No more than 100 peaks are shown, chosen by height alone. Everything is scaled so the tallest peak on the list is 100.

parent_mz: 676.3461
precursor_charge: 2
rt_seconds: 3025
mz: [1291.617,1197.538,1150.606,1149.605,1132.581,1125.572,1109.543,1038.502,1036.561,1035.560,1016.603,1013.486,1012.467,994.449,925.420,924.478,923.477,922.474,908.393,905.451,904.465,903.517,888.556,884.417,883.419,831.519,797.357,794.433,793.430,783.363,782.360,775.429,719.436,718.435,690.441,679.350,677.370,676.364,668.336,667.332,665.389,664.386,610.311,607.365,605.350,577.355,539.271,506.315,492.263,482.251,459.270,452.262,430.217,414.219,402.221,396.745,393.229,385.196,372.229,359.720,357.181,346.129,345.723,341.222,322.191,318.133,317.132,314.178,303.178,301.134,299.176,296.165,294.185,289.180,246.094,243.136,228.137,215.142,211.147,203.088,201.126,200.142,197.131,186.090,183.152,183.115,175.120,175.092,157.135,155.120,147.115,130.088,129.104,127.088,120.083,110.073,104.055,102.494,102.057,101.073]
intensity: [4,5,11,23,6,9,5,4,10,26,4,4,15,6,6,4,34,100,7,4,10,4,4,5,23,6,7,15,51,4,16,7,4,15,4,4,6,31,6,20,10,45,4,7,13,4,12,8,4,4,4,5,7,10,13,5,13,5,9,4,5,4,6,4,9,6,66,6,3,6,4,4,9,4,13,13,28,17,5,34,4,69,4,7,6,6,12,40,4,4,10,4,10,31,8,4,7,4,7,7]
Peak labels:
147.115,y1
797.357,y6
925.420,y7
1038.502,y8
1109.543,y9
243.136,b2
314.178,b3
129.104,y1-H2O
130.088,y1-NH3
908.393,y7-NH3
296.165,b3-H2O
102.057,a1
215.142,a2
667.332,p-H2O^2
101.073,immonium Q
104.055,immonium M
120.083,immonium F
Best candidate: ELAIQMQDFEK 0.90
Precursor mass error: +21.2 ppm | From protein: ATP-dependent Clp protease ATP-binding subunit (RAK27_12115, A0AAW9JXQ5)

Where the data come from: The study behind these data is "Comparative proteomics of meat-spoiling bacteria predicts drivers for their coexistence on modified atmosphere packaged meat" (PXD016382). Conditions of this sample: material: bacterial cells; medium: meat simulation medium; time: exponential growth phase. The digesting enzyme was trypsin. Data were collected with HCD fragmentation on Q Exactive HF-X.